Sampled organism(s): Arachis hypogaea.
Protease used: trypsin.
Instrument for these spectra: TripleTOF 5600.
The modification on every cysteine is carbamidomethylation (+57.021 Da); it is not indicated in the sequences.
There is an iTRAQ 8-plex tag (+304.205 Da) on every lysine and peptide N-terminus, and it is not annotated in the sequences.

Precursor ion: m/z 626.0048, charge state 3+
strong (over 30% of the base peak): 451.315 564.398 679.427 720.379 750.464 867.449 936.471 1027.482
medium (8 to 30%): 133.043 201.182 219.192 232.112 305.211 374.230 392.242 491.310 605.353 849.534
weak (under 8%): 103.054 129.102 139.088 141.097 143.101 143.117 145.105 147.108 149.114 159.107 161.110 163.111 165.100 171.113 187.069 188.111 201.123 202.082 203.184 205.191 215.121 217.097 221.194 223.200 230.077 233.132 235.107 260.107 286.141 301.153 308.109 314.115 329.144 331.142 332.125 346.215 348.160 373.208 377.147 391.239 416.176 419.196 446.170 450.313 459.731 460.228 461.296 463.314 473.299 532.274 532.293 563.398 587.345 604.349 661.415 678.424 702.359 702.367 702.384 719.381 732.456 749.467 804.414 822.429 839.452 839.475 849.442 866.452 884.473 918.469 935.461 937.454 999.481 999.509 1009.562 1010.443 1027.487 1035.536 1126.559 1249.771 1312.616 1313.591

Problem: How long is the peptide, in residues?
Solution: Peptide length = 11 residues.

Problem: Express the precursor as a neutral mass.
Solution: 1874.993 Da, i.e. (m/z − 1.00728) × 3.

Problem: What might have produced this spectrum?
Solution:
1. SVNDFCVADLK (prob. 99%)

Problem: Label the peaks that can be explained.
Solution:
mz,ion
133.04,immonium C(cam)
143.12,int VA-28
171.11,int VA
187.07,int AD
202.08,int ND-28
230.08,int ND
232.11,int CV-28
260.11,int CV
286.14,int VAD
305.21,whole tag
329.14,int VND
331.14,int CVA
377.15,int NDF
392.24,b1
446.17,int CVAD
451.32,y1
463.31,a2
473.30,b2-18
491.31,b2
564.40,y2
587.35,b3-18
605.35,b3
661.42,y3-18
679.43,y3
702.37,b4-18
720.38,b4
732.46,y4-18
750.46,y4
839.45,a5
849.44,b5-18
849.53,y5
867.45,b5
999.48,a6
1009.56,y6
1010.44,b6-17
1027.48,b6
1126.56,b7
1312.62,b9

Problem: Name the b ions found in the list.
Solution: b1, b2, b3, b4, b5, b6, b7 and b9.

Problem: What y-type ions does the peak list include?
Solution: y1, y2, y3, y4, y5 and y6.